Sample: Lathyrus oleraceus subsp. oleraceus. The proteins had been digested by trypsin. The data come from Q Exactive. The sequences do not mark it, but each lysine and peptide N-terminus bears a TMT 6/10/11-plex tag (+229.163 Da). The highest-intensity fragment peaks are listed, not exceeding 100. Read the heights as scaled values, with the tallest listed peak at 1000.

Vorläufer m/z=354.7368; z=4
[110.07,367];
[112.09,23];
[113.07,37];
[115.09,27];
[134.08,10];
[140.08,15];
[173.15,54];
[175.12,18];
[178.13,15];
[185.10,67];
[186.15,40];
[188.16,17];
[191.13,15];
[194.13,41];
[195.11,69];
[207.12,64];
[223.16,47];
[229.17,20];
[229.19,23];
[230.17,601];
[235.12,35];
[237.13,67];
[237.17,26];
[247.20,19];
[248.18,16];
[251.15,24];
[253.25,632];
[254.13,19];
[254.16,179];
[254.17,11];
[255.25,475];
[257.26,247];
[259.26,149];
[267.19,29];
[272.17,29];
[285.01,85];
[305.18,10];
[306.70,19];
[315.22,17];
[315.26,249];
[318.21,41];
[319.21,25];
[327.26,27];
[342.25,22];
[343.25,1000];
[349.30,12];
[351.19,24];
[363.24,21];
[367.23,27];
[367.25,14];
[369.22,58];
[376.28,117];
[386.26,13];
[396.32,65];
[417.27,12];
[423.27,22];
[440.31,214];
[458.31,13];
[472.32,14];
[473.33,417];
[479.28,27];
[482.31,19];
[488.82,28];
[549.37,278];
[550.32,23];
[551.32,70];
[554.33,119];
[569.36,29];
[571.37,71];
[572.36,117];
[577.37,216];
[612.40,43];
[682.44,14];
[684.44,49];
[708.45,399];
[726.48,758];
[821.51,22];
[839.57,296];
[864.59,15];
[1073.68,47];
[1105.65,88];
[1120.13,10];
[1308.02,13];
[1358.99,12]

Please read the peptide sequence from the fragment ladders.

The precursor, m/z 354.7368 with charge state 4+, has neutral mass 1414.918 Da.

Start at 19.018 (water plus a proton) and follow the y series from the C-terminus:
y1 376.28: +357.26 = K(+229.16)
y2 473.33: +97.05 = P
y4 726.48: +253.15 = a gap consistent with P + R
y5 839.57: +113.09 = L/I
y7 1073.68: +234.11 = a gap consistent with A + Y, or F + S, or H + P
The whole peptide (MH+) lies 342.25 above the last y ion, matching L/I with the terminal +229.16

b ladder, starting at 1.007 for a proton, read from the N-terminus:
b1 343.25: +342.24 = L/I with the terminal +229.16
b2 440.31: +97.06 = P
b3 577.37: +137.06 = H

Combined: LPHL{253.15}PK. These steps give only the mass of each gap. I and L are not distinguished.

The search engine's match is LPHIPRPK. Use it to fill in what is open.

PR weighs 253.154, for the gap of 253.15.
Calculated mass 1414.918 Da; observed 1414.918 Da.

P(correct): 99%
Fragment ions: immonium H (110.07); immonium R-NH3 (112.09); internal-PH-CO (207.12); internal-HI-CO (223.16); tag ion (230.17); internal-PH (235.12); y2++ (237.17); internal-HI (251.15); internal-PR (254.16); y3-NH3++ (306.70); y3++ (315.22); a1 (315.26); b1 (343.25); internal-IPR (367.25); y1 (376.28); b2 (440.31); y2 (473.33); y6++ (488.82); a3 (549.37); b3 (577.37); y3-NH3 (612.40); y4 (726.48); y5 (839.57); y7 (1073.68)